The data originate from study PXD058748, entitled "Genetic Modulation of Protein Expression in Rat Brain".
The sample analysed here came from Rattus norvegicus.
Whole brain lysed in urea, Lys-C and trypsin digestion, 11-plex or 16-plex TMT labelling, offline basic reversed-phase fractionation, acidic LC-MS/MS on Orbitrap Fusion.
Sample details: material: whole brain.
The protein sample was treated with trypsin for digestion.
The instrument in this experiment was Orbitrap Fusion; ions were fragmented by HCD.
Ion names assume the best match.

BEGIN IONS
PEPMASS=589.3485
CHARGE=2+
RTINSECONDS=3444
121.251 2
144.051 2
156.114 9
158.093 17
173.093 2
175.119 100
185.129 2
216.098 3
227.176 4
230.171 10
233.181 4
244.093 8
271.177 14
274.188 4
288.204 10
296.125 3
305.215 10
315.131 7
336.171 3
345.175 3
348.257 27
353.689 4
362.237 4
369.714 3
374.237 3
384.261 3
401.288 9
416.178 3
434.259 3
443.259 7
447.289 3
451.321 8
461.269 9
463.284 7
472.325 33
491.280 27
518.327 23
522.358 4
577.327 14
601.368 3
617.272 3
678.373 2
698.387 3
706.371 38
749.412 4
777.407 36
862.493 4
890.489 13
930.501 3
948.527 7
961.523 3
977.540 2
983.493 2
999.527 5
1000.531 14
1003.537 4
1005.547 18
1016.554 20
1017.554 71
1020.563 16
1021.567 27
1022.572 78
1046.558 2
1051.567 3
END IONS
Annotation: y1 at 175.119, y2 at 288.204, y3 at 401.288, y4 at 472.325, y5 at 601.368, b1 at 362.237, b2 at 463.284, b3 at 577.327, b4 at 706.371, b5 at 777.407, b6 at 890.489, y1-NH3 at 158.093, y2-NH3 at 271.177, y3-NH3 at 384.261, y6-NH3 at 698.387, a4 at 678.373, a5 at 749.412, a6 at 862.493, internal NEA at 315.131, internal TNEA at 416.178, tag ion at 305.215
Top candidate: [TMTpro]-GTNEALLR (0.99)
Mods: a TMTpro tag on the N-terminus | Elemental formula: C44[13C]7H89N13[15N]2O16 | Mass error: +3.2 ppm | Share of listed intensity explained: 42% | Cleavages seen: 7 of 7 | Neutral mass: 1176.682 Da | Order not shown by the fragments: none